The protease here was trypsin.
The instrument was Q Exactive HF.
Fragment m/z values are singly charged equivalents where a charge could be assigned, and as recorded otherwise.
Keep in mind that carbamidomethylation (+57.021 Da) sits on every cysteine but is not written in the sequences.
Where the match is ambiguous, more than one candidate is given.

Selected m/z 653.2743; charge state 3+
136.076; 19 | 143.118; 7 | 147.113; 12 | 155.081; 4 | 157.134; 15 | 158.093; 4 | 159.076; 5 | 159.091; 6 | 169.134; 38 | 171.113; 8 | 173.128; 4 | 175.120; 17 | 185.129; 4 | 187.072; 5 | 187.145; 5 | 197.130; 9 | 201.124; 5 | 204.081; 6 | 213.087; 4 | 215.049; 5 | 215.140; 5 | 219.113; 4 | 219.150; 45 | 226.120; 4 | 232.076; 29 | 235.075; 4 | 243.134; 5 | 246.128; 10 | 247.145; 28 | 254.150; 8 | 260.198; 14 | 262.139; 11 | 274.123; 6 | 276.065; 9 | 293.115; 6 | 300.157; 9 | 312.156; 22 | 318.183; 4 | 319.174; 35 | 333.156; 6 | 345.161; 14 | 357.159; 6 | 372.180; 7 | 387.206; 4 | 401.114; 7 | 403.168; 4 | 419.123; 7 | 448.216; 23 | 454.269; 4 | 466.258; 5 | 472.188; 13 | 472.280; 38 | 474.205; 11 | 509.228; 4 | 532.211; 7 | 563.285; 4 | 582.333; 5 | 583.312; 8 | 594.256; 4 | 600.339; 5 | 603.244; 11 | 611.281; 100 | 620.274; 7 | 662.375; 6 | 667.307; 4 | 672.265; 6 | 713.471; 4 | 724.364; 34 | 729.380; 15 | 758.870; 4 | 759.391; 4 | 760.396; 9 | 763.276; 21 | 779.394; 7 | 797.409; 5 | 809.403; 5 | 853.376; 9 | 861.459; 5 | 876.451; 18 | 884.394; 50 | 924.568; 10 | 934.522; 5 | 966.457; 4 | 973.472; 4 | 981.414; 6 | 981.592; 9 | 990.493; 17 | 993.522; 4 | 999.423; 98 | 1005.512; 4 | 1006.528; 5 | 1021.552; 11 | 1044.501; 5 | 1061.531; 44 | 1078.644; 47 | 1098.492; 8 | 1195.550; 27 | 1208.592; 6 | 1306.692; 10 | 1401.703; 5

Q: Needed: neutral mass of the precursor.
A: Take the m/z, subtract 1.00728, multiply what remains by 3, and you get 1956.801 Da.

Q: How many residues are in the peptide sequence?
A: Residues: 16.

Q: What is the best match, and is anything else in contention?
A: ACIEECPVDCIYEGSR, probability 99%

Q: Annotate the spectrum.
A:
175.120,y1
319.174,y3
448.216,y4
611.281,y5
724.364,y6
884.394,y7
999.423,y8
1098.492,y9
1195.550,y10
232.076,b2
345.161,b3
474.205,b4
603.244,b5
763.276,b6
158.093,y1-NH3
594.256,y5-NH3
981.414,y8-H2O
204.081,a2
159.076,internal EG-CO
169.134,internal PV-CO
187.072,internal EG
197.130,internal PV
215.140,internal IE-CO
243.134,internal IE
246.128,internal CI-CO
274.123,internal CI
276.065,internal DC
293.115,internal YE
312.156,internal PVD
357.159,internal CPV
372.180,internal IEE
401.114,internal EEC-H2O
403.168,internal CIE
419.123,internal EEC
472.188,internal CPVD
532.211,internal CIEE
136.076,Y immonium

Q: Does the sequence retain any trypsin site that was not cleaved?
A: Count: 0.